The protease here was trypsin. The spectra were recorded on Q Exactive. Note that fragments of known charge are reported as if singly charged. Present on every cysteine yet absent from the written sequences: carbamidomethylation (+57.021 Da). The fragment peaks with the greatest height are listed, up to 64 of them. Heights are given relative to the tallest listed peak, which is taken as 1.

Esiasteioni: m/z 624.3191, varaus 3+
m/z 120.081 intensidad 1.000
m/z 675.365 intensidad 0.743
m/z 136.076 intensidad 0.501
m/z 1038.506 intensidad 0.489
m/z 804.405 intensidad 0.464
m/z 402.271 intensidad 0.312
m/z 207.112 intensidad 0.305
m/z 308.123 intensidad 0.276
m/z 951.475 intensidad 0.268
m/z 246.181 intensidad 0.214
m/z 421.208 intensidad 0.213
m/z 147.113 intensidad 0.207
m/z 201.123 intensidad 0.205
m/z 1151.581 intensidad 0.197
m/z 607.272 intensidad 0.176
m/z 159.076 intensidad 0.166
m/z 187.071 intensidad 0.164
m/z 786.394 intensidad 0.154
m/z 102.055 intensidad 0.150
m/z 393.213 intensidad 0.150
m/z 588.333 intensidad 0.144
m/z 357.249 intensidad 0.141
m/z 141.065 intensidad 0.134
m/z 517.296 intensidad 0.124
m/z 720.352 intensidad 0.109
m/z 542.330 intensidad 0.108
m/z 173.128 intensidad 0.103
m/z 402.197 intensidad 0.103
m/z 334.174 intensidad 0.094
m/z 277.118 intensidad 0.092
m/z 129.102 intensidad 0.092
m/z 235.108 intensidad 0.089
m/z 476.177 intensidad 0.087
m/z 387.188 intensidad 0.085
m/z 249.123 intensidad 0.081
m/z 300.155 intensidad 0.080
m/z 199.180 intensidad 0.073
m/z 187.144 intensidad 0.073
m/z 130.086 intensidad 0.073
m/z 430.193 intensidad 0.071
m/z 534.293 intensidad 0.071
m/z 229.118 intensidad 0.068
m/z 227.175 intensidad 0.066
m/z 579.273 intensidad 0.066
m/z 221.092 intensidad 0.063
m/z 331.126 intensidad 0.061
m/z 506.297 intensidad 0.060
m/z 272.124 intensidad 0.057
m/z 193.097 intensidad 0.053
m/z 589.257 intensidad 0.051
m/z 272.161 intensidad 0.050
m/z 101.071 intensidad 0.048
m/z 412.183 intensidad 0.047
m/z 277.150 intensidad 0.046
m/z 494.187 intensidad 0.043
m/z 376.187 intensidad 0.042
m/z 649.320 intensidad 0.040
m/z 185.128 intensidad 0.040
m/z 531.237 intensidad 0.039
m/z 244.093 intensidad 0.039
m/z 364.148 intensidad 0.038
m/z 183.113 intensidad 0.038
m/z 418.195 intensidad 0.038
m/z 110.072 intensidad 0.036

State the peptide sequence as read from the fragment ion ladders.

Neutral precursor mass: 1869.935 Da, from m/z 624.3191 at charge 3+.

Starting from water plus a proton (19.018), the y series reads from the C-terminus:
y1 147.113: +128.095 = K
y2 246.181: +99.068 = V
y? 402.271: +156.090 = possibly R, or G + V
y? 517.296: +115.025 = D
y? 588.333: +71.037 = A
y? 675.365: +87.032 = S
y? 804.405: +129.040 = E
y? 951.475: +147.070 = F
y? 1038.506: +87.031 = S
y? 1151.581: +113.075 = L/I
Delta (MH+ - last y): 719.36 = an unread stretch

b-ion ladder, read starting at the N-terminus, from a single proton (1.007):
b? 187.071: +186.064 = possibly W, or A + D, or E + G
b? 300.155: +113.084 = L/I
b? 387.188: +87.033 = S
b? 607.272: +220.084 = possibly G + Y
b? 720.352: +113.080 = L/I

What the steps support is [gap 186.064]LS[gap 220.084]LLSFESAD[gap 156.090]VK; they leave the rest open. L is written for L/I.

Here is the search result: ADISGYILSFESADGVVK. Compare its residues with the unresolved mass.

- AD: calculated 186.064, observed 186.064
- GY: calculated 220.085, observed 220.084
- GV: calculated 156.090, observed 156.090
Whole peptide: calculated 1869.936 Da, measured 1869.935.

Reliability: 99%
Peaks accounted for:
ion	m/z
y1	147.113
y2	246.181
y3 2+	173.128
y4	402.271
y5	517.296
y6	588.333
y7	675.365
y8	804.405
y9	951.475
y10	1038.506
y11	1151.581
y15 2+	786.394
b2	187.071
b3	300.155
b4	387.188
b6	607.272
b7	720.352
y1-H2O	129.102
y1-NH3	130.086
b6-H2O	589.257
a2	159.076
a3	272.161
a6	579.273
int(IS-H2O)	183.113
int(GY-CO)	193.097
int(IL-CO)	199.180
int(IS)	201.123
int(SF-CO)	207.112
int(GY)	221.092
int(IL)	227.175
int(DI)	229.118
int(SF)	235.108
int(ADG)	244.093
int(FE-CO)	249.123
int(DGV)	272.124
int(FE)	277.118
int(SGY)	308.123
int(SADG)	331.126
int(GYI)	334.174
int(SFE)	364.148
int(ISGY)	421.208
immonium E	102.055
immonium F	120.081
immonium Y	136.076